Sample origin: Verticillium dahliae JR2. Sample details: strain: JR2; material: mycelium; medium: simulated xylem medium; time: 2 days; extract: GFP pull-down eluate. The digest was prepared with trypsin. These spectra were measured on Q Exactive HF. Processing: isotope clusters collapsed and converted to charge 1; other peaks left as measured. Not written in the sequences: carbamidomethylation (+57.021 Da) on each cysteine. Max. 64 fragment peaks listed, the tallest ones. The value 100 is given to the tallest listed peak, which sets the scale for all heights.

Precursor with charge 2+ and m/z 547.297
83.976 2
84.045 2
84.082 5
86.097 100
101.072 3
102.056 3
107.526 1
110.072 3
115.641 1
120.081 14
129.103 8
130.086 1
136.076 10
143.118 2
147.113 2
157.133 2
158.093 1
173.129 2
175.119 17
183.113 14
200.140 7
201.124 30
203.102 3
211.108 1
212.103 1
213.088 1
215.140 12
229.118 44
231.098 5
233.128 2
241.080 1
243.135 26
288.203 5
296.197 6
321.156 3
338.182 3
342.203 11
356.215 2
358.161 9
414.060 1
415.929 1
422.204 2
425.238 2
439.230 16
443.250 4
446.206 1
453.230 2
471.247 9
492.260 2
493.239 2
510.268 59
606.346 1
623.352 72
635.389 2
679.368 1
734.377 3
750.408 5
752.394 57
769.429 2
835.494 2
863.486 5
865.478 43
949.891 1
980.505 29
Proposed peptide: LDLEIATYR
ID confidence: 70%
Close rivals: LDIEIATYR 30%
Interpreted peaks (top candidate): 175.12 [y1+] | 338.18 [y2+] | 439.23 [y3+] | 510.27 [y4+] | 623.35 [y5+] | 752.39 [y6+] | 865.48 [y7+] | 980.51 [y8+] | 229.12 [b2+] | 342.20 [b3+] | 471.25 [b4+] | 158.09 [y1-NH3+] | 321.16 [y2-NH3+] | 422.20 [y3-NH3+] | 492.26 [y4-H2O+] | 493.24 [y4-NH3+] | 734.38 [y6-H2O+] | 211.11 [b2-H2O+] | 453.23 [b4-H2O+] | 201.12 [a2+] | 443.25 [a4+] | 215.14 [int. LE-CO] | 243.14 [int. LE] | 358.16 [int. DLE] | 84.05 [imm(E-H2O)] | 86.10 [imm(L/I)] | 102.06 [imm(E)] | 136.08 [imm(Y)]